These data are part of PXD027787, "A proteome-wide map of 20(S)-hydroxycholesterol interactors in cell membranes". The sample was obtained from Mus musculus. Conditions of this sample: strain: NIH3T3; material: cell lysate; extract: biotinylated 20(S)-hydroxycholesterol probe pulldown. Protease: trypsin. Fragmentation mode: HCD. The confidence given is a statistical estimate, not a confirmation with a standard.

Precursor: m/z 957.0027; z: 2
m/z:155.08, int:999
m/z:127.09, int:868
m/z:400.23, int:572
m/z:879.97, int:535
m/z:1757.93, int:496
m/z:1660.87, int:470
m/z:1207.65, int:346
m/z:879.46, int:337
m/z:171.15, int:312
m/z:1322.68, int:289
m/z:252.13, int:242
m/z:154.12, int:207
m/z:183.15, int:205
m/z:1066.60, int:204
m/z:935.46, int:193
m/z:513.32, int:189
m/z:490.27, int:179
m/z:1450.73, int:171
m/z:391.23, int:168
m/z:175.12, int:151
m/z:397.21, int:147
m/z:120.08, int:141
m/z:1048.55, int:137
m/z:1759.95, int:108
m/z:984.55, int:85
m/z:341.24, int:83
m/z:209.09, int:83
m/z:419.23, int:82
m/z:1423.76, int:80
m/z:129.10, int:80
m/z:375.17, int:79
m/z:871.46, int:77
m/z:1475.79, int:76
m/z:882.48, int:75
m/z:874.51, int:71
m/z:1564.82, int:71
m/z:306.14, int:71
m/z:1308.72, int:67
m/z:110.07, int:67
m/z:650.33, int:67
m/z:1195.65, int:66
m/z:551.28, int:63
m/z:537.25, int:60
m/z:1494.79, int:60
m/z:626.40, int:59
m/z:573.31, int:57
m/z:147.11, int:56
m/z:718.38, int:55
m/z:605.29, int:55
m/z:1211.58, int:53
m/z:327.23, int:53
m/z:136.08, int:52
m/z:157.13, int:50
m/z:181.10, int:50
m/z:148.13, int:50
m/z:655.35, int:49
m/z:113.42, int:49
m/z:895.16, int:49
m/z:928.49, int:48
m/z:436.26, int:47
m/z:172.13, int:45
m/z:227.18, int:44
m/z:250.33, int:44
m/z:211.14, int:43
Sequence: (pyro)-QPPLADLEALNLSGNHLK
Confidence: fairly confident, 90%
Modified residues: cyclisation to pyroglutamate on the N-terminus
Theoretical neutral mass: 1912.0054 Da
Protein match: Trophoblast glycoprotein (Tpbg, Q9Z0L0)
Location: 114-131
Taxon: Mus musculus
Order not fixed by the main ion series: Q1-P2, A9-L10, N11-L12, S13-L17
Fragment ions:
imm. H	110.07
y1-H2O	129.10
y1	147.11
a2	181.10
b2	209.09
b3	306.14
a4	391.23
b4	419.23
b5	490.27
b6	605.29
y6	655.35
b7	718.38
y8	882.48
y10	1066.60
y11	1195.65
y12	1308.72
y13	1423.76
y14	1494.79